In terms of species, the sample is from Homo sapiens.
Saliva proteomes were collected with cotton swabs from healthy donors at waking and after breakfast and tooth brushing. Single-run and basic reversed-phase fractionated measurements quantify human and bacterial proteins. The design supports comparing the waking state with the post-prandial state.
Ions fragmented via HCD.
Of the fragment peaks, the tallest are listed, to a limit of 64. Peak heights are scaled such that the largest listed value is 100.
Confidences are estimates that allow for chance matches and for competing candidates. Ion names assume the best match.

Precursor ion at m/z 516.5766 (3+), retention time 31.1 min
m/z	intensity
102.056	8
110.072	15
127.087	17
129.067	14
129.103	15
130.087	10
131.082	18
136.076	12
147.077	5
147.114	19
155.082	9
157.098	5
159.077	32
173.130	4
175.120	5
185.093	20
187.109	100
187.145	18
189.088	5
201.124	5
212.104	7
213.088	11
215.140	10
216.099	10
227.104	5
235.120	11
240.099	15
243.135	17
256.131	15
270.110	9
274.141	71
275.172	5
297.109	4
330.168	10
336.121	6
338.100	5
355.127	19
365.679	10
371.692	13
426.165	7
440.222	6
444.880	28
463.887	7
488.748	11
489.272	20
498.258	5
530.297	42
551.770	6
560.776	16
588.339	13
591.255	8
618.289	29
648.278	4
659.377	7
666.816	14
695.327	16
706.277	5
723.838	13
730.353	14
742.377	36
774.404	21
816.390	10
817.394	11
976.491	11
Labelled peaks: y(6) 530.30 | y(8) 742.38 | b(2) 159.08 | y(13)++ 618.29 | y(14)+++ 444.88 | y(1) 147.11 | a(2) 131.08 | y(12)++ 560.78 | y(15)++ 695.33 | y(1)-H2O 129.10 | imm(H) 110.07 | PSA internal 256.13 | y(14)++ 666.82 | y(8)++ 371.69 | y(16)++ 723.84 | y(10)++ 488.75 | y(10) 976.49 | y(1)-NH3 130.09 | b(3) 216.10 | GPD internal 270.11 | PDGSPH internal 591.26 | y(15)+++ 463.89 | GGP internal 212.10 | y(12)-H2O++ 551.77 | y(9)++ 440.22 | y(3) 275.17 | y(2)-NH3 201.12
Best match: TGGPDGSPHPDPSAGAK
Probability correct: 99%
Mods: none | Formula: C64H98N20O25 | Calculated mass: 1546.7012 Da | Share of listed intensity explained: 44% | From protein: Corneodesmosin (CDSN, Q15517)